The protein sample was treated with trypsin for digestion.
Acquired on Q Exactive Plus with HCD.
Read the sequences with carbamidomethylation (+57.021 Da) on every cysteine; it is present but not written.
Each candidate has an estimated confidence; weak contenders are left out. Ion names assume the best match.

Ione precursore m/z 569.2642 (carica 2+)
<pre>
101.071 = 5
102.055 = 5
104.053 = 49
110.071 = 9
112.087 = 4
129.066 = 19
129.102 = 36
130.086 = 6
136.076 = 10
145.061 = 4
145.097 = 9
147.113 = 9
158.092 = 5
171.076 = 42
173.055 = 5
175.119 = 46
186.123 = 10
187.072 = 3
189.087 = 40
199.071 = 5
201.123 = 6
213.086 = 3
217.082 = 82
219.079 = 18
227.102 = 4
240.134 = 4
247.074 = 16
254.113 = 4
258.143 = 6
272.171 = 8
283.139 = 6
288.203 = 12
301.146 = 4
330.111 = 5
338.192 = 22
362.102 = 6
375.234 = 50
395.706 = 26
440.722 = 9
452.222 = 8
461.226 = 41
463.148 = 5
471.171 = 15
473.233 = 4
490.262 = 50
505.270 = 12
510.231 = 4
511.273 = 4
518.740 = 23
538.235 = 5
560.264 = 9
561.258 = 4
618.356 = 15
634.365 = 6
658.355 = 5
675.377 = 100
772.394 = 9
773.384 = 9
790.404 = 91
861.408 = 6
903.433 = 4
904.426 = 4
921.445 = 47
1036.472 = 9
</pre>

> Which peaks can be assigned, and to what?
675.377 → y6
790.404 → y7
217.082 → b2
490.262 → y4
375.234 → y3
104.053 → imm(M)
921.445 → y8
175.119 → y1
461.226 → y8 2+
189.087 → a2
395.706 → y7 2+
518.740 → y9 2+
338.192 → y6 2+
219.079 → int(DM-CO)
247.074 → int(DM)
618.356 → y5
288.203 → y2
186.123 → int(GK)
1036.472 → y9
773.384 → y7-NH3
772.394 → y7-H2O
452.222 → y8-H2O 2+
201.123 → int(SI)
362.102 → int(DMD)
199.071 → b2-H2O
173.055 → int(DG)
330.111 → b3-H2O
158.092 → y1-NH3
658.355 → y6-NH3
463.148 → b4
904.426 → y8-NH3
903.433 → y8-H2O
112.087 → imm(R-NH3)
473.233 → y4-NH3
145.061 → int(DG-CO)
510.231 → y9-NH3 2+

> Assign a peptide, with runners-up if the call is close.
1. TDMDGKDSIR (confidence 99%)

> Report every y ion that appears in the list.
y1, y2, y3, y4, y5, y6, y7, y8 and y9.

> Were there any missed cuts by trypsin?
Yes: after K6 (1 in all).